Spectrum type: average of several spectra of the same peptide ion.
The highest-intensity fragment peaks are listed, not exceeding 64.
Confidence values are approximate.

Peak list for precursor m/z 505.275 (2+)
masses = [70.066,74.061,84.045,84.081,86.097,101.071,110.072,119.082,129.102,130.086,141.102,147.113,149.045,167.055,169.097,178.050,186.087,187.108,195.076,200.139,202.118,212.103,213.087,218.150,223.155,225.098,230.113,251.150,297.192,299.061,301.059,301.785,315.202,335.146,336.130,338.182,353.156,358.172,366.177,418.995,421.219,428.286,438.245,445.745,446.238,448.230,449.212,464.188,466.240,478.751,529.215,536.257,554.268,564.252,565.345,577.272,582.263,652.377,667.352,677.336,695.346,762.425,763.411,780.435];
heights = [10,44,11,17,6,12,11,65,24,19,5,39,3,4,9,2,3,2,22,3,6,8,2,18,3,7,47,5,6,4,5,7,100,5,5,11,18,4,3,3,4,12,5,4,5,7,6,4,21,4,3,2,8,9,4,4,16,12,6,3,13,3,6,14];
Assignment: TQQSHIPAK, 0.99
Modifications: none | Intensity explained: 78% | Bonds covered: 7 of 8 | Taxon: Escherichia coli | Residues the ladder does not order: T1-Q2
Fragment assignments:
- y3, 315.202
- b2, 230.113
- a1, 74.061
- y1, 147.113
- y1-H2O, 129.102
- int. QSHI, 466.240
- y1-NH3, 130.086
- y2, 218.150
- int. QSH, 353.156
- imm. K-NH3, 84.081
- b5, 582.263
- y7, 780.435
- b6, 695.346
- y6, 652.377
- imm. Q, 101.071
- y4, 428.286
- imm. Q-NH3, 84.045
- int. SHI, 338.182
- imm. H, 110.072
- imm. P, 70.066
- int. PA, 169.097
- b5-H2O, 564.252
- b2-H2O, 212.103
- a5, 554.268
- int. SH, 225.098
- y7-NH3, 763.411
- y3-H2O, 297.192
- imm. L/I, 86.097
- a2, 202.118
- a6, 667.352
- int. HI, 251.150
- y8-NH3++, 446.238
- int. QSH-H2O, 335.146
- int. PA-CO, 141.102
- y5, 565.345
- b3, 358.172
- y8-H2O++, 445.745
- y2-H2O, 200.139
- y7-H2O, 762.425
- b6-H2O, 677.336
- int. HI-CO, 223.155
- b2-NH3, 213.087

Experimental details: The sample was prepared from Escherichia coli. Fragmented by HCD.